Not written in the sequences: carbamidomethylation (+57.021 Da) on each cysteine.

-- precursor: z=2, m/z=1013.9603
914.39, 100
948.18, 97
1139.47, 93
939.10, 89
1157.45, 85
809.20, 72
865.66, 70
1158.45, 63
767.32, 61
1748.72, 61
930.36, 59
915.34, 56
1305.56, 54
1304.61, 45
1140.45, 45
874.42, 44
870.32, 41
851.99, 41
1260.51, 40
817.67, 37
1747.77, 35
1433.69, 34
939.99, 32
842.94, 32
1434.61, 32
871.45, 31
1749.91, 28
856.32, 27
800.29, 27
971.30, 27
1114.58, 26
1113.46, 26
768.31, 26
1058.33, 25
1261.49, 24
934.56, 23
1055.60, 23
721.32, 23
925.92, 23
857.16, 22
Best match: DHVSGGDVFGSVFENSLFN [confident]
Modified residues: none | Calculated mass: 2025.9068 Da | Mass error: -0.4 ppm | Bonds covered: 8 of 18 | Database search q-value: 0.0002 | Organism: Schizosaccharomyces pombe | Precursor neutral mass: 2025.906 Da | Order taken from the database: D1-V8, N15-L17, F18-N19
Marked peaks:
914.39, 100 [b9]
948.18, 97 [?]
1139.47, 93 [b12-H2O]
939.10, 89 [?]
1157.45, 85 [b12]
809.20, 72 [?]
865.66, 70 [?]
1158.45, 63 [b12 M+1]
767.32, 61 [b8]
1748.72, 61 [?]
930.36, 59 [?]
915.34, 56 [b9 M+1]
1305.56, 54 [?]
1304.61, 45 [b13]
1140.45, 45 [b12-H2O M+1]
874.42, 44 [b17++]
870.32, 41 [y7]
851.99, 41 [?]
1260.51, 40 [y11]
817.67, 37 [?]
1747.77, 35 [b17]
1433.69, 34 [b14]
939.99, 32 [?]
842.94, 32 [?]
1434.61, 32 [b14 M+1]
871.45, 31 [?]
1749.91, 28 [?]
856.32, 27 [?]
800.29, 27 [?]
971.30, 27 [b10]
1114.58, 26 [?]
1113.46, 26 [y10]
768.31, 26 [b8 M+1]
1058.33, 25 [b11]
1261.49, 24 [y11 M+1]
934.56, 23 [?]
1055.60, 23 [?]
721.32, 23 [?]
925.92, 23 [?]
857.16, 22 [?]

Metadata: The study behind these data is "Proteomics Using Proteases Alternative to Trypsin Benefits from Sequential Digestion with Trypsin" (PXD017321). The sample is from Schizosaccharomyces pombe OY26. Sample conditions: strain: oy26; material: whole cell lysate; extract: in-gel digest with AspN. Enzyme used for proteolysis: Asp-N. MS2 spectra: CID, acquired on LTQ Orbitrap Elite. The fragment scans are low resolution (about ±0.5 m/z).